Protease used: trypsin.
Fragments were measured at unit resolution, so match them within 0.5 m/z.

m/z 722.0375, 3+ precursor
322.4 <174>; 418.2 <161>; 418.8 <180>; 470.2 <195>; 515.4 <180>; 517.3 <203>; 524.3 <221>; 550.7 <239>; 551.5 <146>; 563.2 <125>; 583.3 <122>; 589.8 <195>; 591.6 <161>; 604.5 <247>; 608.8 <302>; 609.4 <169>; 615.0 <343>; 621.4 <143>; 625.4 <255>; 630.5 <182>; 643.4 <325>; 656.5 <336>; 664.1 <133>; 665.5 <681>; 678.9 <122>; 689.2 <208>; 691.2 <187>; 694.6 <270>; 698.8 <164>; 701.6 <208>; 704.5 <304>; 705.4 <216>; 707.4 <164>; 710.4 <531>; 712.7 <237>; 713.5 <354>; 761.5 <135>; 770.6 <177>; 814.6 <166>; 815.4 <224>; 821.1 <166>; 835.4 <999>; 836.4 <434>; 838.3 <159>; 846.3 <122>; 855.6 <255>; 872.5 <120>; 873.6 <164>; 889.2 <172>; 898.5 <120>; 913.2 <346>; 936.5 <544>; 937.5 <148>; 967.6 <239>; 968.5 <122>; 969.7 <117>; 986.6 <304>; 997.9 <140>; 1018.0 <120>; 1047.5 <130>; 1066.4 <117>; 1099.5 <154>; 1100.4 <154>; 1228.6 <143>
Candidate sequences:
1) GLM(+15.99)AKPDGSIIETPITSN(+0.98)FR (fairly high, 95%)
Modifications: oxidation on M3 and deamidation on N18
Chemical formula: C94H154N24O32S
Mass error: +1.2 ppm
Bonds covered: 7 of 19
Neutral mass: 2163.091 Da
Order not fixed by the main ion series: G1-K5, P6-I10, P14-I15, S17-R20
Fragment assignments: 835.4 y7; 665.5 b13²⁺; 936.5 y8; 836.4 y7+i; 913.2 b18-H2O²⁺; 615.0 b12²⁺; 656.5 b13-H2O²⁺; 986.6 b10 or b19-H2O²⁺; 625.4 y5; 550.7 b11²⁺; 524.3 y4; 517.3 b5; 589.8 y10²⁺; 770.6 b15²⁺; 821.1 b16²⁺; 418.2 y7²⁺; 1099.5 b11; 937.5 y8+i; 1228.6 b12; 761.5 b15-H2O²⁺; 1047.5 y9-H2O